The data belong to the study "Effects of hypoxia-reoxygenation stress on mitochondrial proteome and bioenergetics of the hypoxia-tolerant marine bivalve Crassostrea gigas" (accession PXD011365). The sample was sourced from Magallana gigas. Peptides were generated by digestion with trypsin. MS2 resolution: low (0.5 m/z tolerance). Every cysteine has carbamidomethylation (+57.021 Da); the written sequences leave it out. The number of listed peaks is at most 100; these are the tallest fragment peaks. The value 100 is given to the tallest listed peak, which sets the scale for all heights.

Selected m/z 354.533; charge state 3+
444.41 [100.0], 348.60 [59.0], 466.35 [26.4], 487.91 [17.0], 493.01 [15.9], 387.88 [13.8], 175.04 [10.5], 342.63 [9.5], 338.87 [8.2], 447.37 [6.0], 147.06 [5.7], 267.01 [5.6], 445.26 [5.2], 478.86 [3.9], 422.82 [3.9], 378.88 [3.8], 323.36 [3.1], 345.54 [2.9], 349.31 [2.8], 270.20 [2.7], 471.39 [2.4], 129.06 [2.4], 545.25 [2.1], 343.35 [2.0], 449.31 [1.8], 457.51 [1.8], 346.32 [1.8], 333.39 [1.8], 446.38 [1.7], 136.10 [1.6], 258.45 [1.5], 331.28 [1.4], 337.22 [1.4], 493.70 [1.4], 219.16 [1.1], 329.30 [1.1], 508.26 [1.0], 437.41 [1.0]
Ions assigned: 323.36 (y5^2), 387.88 (y6^2), 444.41 (y7^2), 487.91 (y8^2), 175.04 (b2), 270.20 (b3-H2O), 348.60 (parent-H2O^3)
Interpretation: SSLEEQLKK, probability 0.99
Mods: none; Molecular formula: C45H80N12O17; Source protein: Alpha-actinin, sarcomeric (CGI_10003110, K1RH58); Species: Magallana gigas; Precursor neutral mass: 1060.577 Da